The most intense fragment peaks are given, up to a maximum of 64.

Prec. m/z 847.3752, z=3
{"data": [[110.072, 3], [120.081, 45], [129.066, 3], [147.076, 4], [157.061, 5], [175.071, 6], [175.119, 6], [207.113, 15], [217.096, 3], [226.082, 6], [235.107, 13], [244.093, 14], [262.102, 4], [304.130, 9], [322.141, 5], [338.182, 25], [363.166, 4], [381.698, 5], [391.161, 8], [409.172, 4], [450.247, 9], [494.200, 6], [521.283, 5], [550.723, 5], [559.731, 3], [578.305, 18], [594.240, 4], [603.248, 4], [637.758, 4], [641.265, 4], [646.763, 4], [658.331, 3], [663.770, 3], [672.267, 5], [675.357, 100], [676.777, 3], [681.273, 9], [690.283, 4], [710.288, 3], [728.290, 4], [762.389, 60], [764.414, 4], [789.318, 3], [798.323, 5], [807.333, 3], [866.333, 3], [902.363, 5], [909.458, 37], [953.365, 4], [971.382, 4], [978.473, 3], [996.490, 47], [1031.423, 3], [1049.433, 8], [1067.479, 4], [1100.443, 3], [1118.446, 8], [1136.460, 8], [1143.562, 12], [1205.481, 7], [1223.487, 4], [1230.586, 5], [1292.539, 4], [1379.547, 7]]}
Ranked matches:
1. SSSFPGHSDFSSSSFSFSPGAGAFR, 99%
Mods: none
Chemical formula: C113H154N30O38
Monoisotopic mass: 2539.1040 Da
Mass error: -0.1 ppm
Share of listed intensity explained: 87%
Backbone bonds with an ion: 17 of 24
Source protein: DnaJ homolog subfamily B member 2 (DNAJB2, P25686)
Location: 141-165
Observed mass: 2539.104 Da
Residues the ladder does not order: P5-D9, G22-F24
Identified fragments: 110.072 [Imm-H], 120.081 [Imm-F], 129.066 [int GA], 147.076 [a2], 157.061 [b2-H2O], 175.071 [b2], 175.119 [y1], 207.113 [int SF-CO], 217.096 [int SF-H2O], 235.107 [int SF], 244.093 [b3-H2O], 262.102 [b3], 304.130 [int SSF-H2O], 322.141 [int SSF], 338.182 [y7(2+)], 381.698 [y8(2+)], 391.161 [b4-H2O], 409.172 [b4], 450.247 [y4], 494.200 [int PGHSD], 521.283 [y5], 559.731 [b11-H2O(2+)], 578.305 [y6], 603.248 [b12-H2O(2+)], 641.265 [int PGHSDF], 646.763 [b13-H2O(2+)], 658.331 [y7-NH3], 675.357 [y7], 690.283 [b14-H2O(2+)], 762.389 [y8], 807.333 [b16-H2O(2+)], 902.363 [b9], 909.458 [y9], 978.473 [y10-H2O], 996.490 [y10], 1031.423 [b10-H2O], 1049.433 [b10], 1118.446 [b11-H2O], 1136.460 [b11], 1143.562 [y11], 1205.481 [b12-H2O], 1223.487 [b12], 1230.586 [y12], 1379.547 [b14-H2O]

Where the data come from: The sample under study is from Homo sapiens. Spectra were acquired by HCD fragmentation.